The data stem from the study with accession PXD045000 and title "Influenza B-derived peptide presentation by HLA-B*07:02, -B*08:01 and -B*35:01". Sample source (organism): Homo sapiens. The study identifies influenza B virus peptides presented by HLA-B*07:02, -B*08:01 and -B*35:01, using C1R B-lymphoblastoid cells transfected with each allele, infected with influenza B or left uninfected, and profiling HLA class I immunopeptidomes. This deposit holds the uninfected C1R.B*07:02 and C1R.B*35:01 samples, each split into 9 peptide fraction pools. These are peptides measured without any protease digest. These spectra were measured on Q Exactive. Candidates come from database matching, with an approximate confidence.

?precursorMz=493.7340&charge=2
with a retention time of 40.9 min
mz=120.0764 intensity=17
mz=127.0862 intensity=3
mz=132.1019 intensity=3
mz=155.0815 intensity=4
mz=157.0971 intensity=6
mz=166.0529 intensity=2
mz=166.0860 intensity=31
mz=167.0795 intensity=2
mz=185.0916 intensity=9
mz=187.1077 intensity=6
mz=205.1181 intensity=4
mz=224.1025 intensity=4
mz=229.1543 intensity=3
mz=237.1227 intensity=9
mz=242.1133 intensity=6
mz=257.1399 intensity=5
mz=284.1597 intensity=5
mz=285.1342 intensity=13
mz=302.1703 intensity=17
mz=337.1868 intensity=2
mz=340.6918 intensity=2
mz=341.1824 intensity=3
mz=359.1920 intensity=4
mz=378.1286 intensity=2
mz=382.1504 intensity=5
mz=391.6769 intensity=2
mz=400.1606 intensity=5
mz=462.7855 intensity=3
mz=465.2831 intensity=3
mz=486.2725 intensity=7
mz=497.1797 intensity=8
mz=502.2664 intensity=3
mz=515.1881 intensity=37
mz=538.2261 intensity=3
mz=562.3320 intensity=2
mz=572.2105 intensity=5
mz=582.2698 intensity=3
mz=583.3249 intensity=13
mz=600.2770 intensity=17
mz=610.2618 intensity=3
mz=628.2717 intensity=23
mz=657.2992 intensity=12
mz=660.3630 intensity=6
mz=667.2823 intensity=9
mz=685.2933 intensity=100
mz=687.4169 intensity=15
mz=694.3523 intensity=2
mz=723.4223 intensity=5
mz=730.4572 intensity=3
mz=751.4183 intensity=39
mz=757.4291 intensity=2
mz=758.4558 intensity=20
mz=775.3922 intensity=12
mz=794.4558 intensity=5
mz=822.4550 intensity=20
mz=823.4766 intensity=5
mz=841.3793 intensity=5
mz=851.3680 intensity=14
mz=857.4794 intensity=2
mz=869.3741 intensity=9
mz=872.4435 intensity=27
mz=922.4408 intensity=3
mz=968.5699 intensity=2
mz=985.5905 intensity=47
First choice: HFDDIGPSV
Estimated confidence: 0.99
Mods: none; Chemical formula: C44H63N11O15; Error: +3.0 ppm; Matched intensity: 51%; Cleavages seen: 7 of 8; Residues the ladder does not order: H1-F2
Assigned peaks: 127.0862 is internal GP-28; 155.0815 is internal GP; 157.0971 is internal PS-28; 167.0795 is internal PS-18; 185.0916 is internal PS; 187.1077 is y2-18; 205.1181 is y2; 224.1025 is internal GPS-18; 242.1133 is internal GPS; 257.1399 is a2; 284.1597 is y3-18; 285.1342 is b2; 302.1703 is y3; 341.1824 is y4-18; 359.1920 is y4; 378.1286 is internal FDD; 382.1504 is b3-18; 391.6769 is b7^2; 400.1606 is b3; 497.1797 is b4-18; 515.1881 is b4; 600.2770 is a5; 610.2618 is b5-18; 628.2717 is b5; 657.2992 is a6; 667.2823 is b6-18; 685.2933 is b6; 841.3793 is a8; 851.3680 is b8-18; 869.3741 is b8
Looks chimeric with: KPM[+15.9949]LPPAAF, charge 2, m/z 494.27; its peaks: 166.0860 is y1; 237.1227 is y2; 486.2725 is b4; 502.2664 is y5; 583.3249 is b5; 751.4183 is b7; 822.4550 is b8